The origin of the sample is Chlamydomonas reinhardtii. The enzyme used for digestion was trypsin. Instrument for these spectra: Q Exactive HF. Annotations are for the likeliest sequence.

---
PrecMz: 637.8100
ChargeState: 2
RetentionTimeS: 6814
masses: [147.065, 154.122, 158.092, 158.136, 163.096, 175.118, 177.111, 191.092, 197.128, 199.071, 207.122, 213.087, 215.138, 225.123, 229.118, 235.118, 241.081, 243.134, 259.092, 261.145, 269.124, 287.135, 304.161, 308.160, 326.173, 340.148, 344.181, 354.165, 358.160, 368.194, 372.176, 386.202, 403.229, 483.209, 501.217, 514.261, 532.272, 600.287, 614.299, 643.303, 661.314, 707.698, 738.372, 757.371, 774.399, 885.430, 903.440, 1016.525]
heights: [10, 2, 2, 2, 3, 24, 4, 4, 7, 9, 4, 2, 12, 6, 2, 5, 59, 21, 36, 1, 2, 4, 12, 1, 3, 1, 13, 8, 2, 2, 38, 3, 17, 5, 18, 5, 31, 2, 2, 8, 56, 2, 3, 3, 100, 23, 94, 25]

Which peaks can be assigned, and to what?
  158.09 y1-NH3
  175.12 y1
  215.14 internal-EL-CO
  225.12 internal-EL-H2O
  229.12 internal-EV
  241.08 b2-H2O
  243.13 internal-EL
  259.09 b2
  287.14 y2-NH3
  304.16 y2
  340.15 internal-EEV-H2O
  344.18 a3
  354.17 b3-H2O
  358.16 internal-EEV
  372.18 b3
  386.20 y3-NH3
  403.23 y3
  483.21 b4-H2O
  501.22 b4
  514.26 y4-H2O
  532.27 y4
  614.30 b5
  643.30 y5-H2O
  661.31 y5
  757.37 y6-NH3
  774.40 y6
  885.43 y7-H2O
  903.44 y7
  1016.53 y8

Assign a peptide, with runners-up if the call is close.
  [+42.0106]-SELELEEVER (0.99)